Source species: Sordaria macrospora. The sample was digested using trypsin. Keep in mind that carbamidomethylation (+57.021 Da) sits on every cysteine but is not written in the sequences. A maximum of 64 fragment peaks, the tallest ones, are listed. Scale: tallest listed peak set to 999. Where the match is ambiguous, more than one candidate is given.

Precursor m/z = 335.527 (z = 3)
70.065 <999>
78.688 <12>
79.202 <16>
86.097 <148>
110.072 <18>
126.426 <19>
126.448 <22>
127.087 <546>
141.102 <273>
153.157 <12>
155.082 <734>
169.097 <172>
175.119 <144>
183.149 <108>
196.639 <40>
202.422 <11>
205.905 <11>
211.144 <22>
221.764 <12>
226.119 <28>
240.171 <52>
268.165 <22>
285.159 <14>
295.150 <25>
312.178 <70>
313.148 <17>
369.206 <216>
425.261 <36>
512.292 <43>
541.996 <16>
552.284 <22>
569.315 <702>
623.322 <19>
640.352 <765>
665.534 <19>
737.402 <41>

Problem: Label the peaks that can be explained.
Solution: 175.119 (y1 +R); 312.178 (y2 +H); 425.261 (y3 +L); 512.292 (y4 +S); 569.315 (y5 +G); 285.159 (y5++); 640.352 (y6 +A); 737.402 (y7 +P); 369.206 (y7++); 155.082 (b2 +GP); 268.165 (b3 +L); 295.150 (y2-NH3); 552.284 (y5-NH3); 623.322 (y6-NH3); 127.087 (a2); 240.171 (a3); 141.102 (int PA-CO); 169.097 (int PA); 183.149 (int PL-CO); 211.144 (int PL); 226.119 (int PAG); 313.148 (int PAGS); 70.065 (Imm-P); 86.097 (Imm-L/I); 110.072 (Imm-H)

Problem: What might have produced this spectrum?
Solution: GPLPAGSLHR, probability 99%